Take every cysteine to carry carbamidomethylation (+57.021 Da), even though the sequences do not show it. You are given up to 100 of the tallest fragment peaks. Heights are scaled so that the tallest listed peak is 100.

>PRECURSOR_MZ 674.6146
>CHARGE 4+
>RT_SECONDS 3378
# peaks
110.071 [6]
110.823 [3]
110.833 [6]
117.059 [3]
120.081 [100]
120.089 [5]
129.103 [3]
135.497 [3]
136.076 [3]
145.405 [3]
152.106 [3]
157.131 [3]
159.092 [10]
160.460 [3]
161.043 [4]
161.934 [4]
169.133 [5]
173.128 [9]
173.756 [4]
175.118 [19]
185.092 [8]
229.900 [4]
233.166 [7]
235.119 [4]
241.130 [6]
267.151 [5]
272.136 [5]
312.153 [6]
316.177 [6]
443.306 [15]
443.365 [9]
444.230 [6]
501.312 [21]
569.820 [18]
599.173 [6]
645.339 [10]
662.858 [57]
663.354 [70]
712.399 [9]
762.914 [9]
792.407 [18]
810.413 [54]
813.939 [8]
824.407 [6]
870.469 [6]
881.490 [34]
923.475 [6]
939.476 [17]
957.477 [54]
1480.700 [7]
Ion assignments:
175.118	y1 +R
501.312	y4 +VLN
881.490	y8
569.820	y10 2+ +TR
662.858	y11 2+ +W
712.399	y12 2+ +V
762.914	y13 2+ +T
235.119	b2 +HP
663.354	b6
810.413	b7 +F
957.477	b8 +F
272.136	y2-NH3
316.177	b3-H2O
645.339	b6-H2O
792.407	b7-H2O
939.476	b8-H2O
312.153	internal PVD
110.071	immonium H
120.081	immonium F
159.092	immonium W
Leading candidate: HPVDTLFFLTTVWTRPGPEVLNR
Assignment confidence: 99%
Not ruled out: none in contention
Theoretical neutral mass: 2694.4282 Da
Precursor error: +0.4 ppm
Matched intensity: 76%
Bond coverage: 11 of 22
Taxon: Homo sapiens
Measured neutral mass: 2694.429 Da
Residues whose order the peaks leave open: H1-P2, V3-L6, L9-T10, T14-R15, P16-E19, V20-N22

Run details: Organism(s): Homo sapiens. Protease: trypsin. Precursors were fragmented using HCD.